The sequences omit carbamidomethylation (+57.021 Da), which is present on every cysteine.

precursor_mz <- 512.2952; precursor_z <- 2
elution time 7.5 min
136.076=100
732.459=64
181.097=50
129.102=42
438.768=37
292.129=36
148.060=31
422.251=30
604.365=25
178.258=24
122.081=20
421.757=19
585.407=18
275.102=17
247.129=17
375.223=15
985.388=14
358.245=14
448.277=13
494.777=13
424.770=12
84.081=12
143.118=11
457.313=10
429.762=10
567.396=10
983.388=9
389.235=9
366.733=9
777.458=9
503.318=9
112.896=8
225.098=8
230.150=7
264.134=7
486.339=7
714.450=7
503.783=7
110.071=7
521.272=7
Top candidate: YQKTKKVE (prob. 0.99)
Chemical formula: C46H78N12O14
Calculated mass: 1022.5760 Da
Error: -0.2 ppm
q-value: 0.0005
Species: Homo sapiens
Neutral mass: 1022.576 Da
Order not fixed by the main ion series: Y1-Q2
Marked peaks: 84.081 K-17 immonium; 136.076 Y immonium; 148.060 y1; 230.150 KT internal; 247.129 y2; 264.134 a2; 275.102 b2-17; 292.129 b2; 358.245 KTK internal; 366.733 y6(2+); 375.223 y3; 389.235 b6(2+); 421.757 y7-18(2+); 422.251 y7-17(2+); 429.762 b7-18(2+); 438.768 b7(2+); 457.313 TKKV internal; 486.339 KTKK internal; 503.318 y4; 503.783 precursor-17(2+); 521.272 b4; 604.365 y5; 714.450 y6-18; 732.459 y6; 777.458 b6

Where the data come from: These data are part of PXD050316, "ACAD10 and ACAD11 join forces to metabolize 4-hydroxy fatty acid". Source organism: Homo sapiens. The peptides come from proteins digested with Glu-C. The fragmentation method was HCD, and the measurements were made on Orbitrap Fusion Lumos.